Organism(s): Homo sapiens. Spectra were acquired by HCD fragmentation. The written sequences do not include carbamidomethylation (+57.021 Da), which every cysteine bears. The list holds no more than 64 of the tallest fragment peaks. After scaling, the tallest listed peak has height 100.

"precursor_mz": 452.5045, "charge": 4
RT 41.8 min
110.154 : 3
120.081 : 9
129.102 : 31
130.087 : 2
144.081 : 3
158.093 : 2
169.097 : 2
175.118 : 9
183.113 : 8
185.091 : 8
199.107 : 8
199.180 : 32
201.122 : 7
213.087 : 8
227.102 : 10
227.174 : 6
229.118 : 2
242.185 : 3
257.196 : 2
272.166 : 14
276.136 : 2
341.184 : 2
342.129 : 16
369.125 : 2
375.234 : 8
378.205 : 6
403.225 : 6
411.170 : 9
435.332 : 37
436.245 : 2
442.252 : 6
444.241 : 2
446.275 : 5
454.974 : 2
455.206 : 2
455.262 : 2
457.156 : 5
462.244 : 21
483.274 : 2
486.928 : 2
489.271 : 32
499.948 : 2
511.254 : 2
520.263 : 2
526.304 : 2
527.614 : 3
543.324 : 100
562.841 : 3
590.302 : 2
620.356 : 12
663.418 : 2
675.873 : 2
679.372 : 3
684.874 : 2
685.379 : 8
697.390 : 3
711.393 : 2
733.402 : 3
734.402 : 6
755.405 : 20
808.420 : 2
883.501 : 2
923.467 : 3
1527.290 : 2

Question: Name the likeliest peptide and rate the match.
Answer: LLDPEDLKKPDPASLR
Estimated confidence: 99%

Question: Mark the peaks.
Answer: 158.093 [y1-NH3]; 169.097 [int. PA]; 175.118 [y1]; 183.113 [int. SL-H2O]; 185.091 [int. DP-CO]; 199.107 [int. PE-CO]; 199.180 [a2]; 201.122 [int. SL]; 213.087 [int. DP]; 227.102 [int. PE]; 227.174 [b2]; 229.118 [int. LD]; 242.185 [int. LK]; 257.196 [int. KK]; 272.166 [y5++]; 341.184 [int. KPD]; 342.129 [int. DPE]; 375.234 [y3]; 378.205 [y7++]; 442.252 [y8++]; 446.275 [y4]; 457.156 [int. DPED]; 489.271 [y13+++]; 527.614 [y14+++]; 543.324 [y5]; 562.841 [y10++]; 620.356 [y11++]; 675.873 [y12-H2O++]; 684.874 [y12++]; 733.402 [y13++]; 755.405 [y7]; 883.501 [y8]

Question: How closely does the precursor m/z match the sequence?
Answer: Since the calculated m/z is 452.5045, the error works out to +0.1 ppm.

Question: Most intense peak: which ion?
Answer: You are looking at y5 at m/z 543.324, which corresponds to the last 5 residues (PASLR), charge 1+.